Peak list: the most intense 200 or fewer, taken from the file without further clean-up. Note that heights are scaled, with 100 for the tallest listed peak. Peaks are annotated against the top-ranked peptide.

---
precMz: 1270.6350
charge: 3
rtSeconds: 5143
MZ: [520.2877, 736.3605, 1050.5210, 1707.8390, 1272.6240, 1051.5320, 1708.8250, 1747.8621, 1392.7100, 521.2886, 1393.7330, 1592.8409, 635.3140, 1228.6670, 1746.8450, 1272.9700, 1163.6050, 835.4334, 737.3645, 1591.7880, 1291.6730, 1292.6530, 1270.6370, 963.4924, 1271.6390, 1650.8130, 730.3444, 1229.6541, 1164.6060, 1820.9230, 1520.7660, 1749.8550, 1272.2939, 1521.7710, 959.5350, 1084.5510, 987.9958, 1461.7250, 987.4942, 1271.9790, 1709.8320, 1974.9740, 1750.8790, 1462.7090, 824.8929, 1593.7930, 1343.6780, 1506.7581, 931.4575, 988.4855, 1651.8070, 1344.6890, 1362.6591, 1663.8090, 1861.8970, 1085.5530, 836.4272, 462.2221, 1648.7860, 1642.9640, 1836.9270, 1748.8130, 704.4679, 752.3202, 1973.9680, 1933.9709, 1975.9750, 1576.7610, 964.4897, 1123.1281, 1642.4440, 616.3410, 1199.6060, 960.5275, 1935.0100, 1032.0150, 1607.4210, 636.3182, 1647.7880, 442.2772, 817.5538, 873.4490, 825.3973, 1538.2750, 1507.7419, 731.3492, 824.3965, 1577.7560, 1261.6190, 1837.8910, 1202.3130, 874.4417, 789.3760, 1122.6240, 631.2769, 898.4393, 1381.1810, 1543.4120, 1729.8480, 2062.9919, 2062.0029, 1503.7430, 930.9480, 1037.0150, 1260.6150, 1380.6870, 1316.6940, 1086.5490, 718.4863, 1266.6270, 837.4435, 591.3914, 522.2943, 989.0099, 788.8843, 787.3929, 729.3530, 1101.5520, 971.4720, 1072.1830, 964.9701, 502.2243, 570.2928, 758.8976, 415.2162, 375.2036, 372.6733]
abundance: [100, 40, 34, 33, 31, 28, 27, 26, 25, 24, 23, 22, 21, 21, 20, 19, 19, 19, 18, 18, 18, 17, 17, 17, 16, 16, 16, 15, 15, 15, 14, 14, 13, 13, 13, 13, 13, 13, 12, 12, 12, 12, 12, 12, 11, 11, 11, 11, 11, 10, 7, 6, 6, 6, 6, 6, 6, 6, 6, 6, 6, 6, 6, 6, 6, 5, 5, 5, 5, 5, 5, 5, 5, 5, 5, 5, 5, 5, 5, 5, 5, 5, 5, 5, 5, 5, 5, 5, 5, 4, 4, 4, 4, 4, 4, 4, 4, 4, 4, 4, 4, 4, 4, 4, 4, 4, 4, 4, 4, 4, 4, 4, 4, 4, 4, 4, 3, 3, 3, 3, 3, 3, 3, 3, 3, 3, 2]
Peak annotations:
y4 520.2877
y5 +D 635.3140
y6 +T 736.3605
y7 +V 835.4334
y8 +Q 963.4924
y9 +S 1050.5210
y10 +L 1163.6050
y11 +Q 1291.6730
y12 +T 1392.7100
y13 +Q 1520.7660
y14 +A 1591.7880
y16 +SA 1749.8550
y17 +S 1836.9270
b3 +LNF 375.2036
b9 971.4720
b10 +I 1084.5510
b11 +D 1199.6060
b12 +Y 1362.6591
b13 +V 1461.7250
b14 +D 1576.7610
b14++ 788.8843
b15 +A 1647.7880
b15++ 824.3965
b16 +V 1746.8450
b17++ +N 930.9480
b18 +L 1973.9680
b18++ 987.4942
b26++ 1380.6870
y13-NH3 1503.7430
y14-H2O++ 787.3929
b16-NH3 1729.8480
b21-NH3++ 1101.5520
parent+++ 1270.6370
y4 isotope 521.2886
y4 2nd isotope 522.2943
y5 isotope 636.3182
y6 isotope 737.3645
y8 isotope 964.4897
b18++ isotope 987.9958
y9 isotope 1051.5320
b10 isotope 1085.5530
b10 2nd isotope 1086.5490
y10 isotope 1164.6060
b26++ isotope 1381.1810
y13 isotope 1521.7710
b14 isotope 1577.7560
b15 isotope 1648.7860
b16 isotope 1747.8621
b18 isotope 1974.9740
b18 2nd isotope 1975.9750
Peptide candidates:
  LNFMGSAHLIDYVDAVNLSSAAQTQLSQVTDPTFR [99%]
PTMs: none
Theoretical neutral mass: 3808.8730 Da
Error: +2.7 ppm
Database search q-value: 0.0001
From protein: Uncharacterized protein sll1526 (sll1526, P74360)
Residues the ladder does not order: L1-F3, M4-L9, S20-A21, P32-R35

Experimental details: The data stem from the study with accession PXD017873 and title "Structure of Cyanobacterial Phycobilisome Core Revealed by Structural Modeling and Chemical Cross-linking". The material is from Synechocystis sp. PCC 6803 substr. GT-S. Sample details: treatment: BS3 chemical cross-linking. The digest was prepared with trypsin. Measured on Q Exactive HF.